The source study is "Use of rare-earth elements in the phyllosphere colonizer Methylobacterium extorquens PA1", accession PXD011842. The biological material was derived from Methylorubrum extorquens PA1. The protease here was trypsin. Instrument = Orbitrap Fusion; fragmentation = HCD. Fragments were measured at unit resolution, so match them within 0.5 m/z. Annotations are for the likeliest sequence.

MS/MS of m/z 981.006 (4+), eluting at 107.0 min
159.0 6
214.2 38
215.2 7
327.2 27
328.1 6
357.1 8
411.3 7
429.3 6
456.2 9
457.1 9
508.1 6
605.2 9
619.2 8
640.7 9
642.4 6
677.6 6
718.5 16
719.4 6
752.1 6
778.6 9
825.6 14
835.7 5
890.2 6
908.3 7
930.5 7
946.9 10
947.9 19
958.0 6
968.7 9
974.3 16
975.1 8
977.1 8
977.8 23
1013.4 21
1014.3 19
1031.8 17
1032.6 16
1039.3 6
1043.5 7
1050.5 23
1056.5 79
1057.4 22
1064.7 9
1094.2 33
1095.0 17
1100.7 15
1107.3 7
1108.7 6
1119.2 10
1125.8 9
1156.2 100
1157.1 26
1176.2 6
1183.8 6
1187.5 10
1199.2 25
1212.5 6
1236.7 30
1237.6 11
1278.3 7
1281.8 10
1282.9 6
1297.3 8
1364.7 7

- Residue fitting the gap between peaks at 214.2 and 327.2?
  Subtraction gives 113.0, which matches the residue mass of leucine or isoleucine (L/I) (113.1).

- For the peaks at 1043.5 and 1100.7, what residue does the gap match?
  The residue mass of glycine (G) is 57.0, which matches the gap of 57.2.

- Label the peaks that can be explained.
  imm W: 159.0
b2: 214.2
b3: 327.2
b4: 456.2
b5: 642.4
y7: 718.5
y7 13C: 719.4
y16^2+: 825.6
y17-18^2+: 890.2
y26^3+: 946.9
y18^2+: 947.9
y19-18^2+: 974.3
y28^3+: 1013.4
y20^2+: 1031.8
y10: 1043.5
y29^3+: 1056.5
y30^3+: 1094.2
y11: 1100.7
y31^3+: 1156.2
b10: 1183.8
y32^3+: 1199.2
y33^3+: 1236.7

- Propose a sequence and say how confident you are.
  VNLEWIEAEVFEREDPAPFLEGLHGILVPGGFGQR
Match probability: 0.99